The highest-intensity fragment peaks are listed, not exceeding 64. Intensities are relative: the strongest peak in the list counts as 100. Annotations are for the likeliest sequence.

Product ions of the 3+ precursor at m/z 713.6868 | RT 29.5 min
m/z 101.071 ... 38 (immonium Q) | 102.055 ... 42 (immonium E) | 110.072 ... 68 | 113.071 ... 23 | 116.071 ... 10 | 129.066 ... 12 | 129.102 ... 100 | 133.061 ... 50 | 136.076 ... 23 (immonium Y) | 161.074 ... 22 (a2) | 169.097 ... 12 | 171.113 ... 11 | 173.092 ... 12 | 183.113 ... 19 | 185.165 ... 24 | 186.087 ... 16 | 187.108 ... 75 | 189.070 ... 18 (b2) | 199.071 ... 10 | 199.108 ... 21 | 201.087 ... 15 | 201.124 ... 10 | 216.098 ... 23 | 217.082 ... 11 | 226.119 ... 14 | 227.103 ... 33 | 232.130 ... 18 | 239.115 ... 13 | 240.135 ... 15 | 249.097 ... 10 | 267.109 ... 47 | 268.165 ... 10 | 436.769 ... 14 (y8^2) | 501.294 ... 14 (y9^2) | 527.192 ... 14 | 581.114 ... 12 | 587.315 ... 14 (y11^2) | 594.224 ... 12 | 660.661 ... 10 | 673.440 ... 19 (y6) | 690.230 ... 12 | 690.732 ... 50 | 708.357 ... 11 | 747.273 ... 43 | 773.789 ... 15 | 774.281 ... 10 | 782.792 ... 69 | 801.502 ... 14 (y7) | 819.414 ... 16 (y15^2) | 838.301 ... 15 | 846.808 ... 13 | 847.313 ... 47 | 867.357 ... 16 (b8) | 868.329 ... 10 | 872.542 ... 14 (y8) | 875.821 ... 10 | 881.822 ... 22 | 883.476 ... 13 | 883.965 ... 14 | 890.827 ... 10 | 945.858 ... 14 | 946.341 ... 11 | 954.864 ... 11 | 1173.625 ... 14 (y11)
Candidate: GMGQKDSYVGDEAQSKRGIL [90%]
Mods: none | Molecular formula: C89H147N27O32S | Error: -1.9 ppm | Share of listed intensity explained: 20% | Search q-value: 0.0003 | Observed mass: 2138.039 Da | Order taken from the database: G1-M2, G3-K5, D6-Y8, G10-D11, S15-L20

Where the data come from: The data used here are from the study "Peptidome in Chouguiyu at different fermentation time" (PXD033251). The sample analysed here came from Siniperca chuatsi. The study profiles the peptidome of Chouguiyu, a traditional fermented mandarin fish, after 0, 4 and 8 days of fermentation, with three samples per time point. It aims to identify ACE inhibitory peptides, their precursor proteins, and the microbes whose proteases may form them. Sample conditions: material: fermented fish (Chouguiyu); treatment: spontaneous fermentation; time: 8 days fermentation; extract: peptide extract (0.01 M HCl, ethanol deproteinised). The analysis was done without digesting the sample with a protease. Spectra from Q Exactive HF, fragmentation method HCD.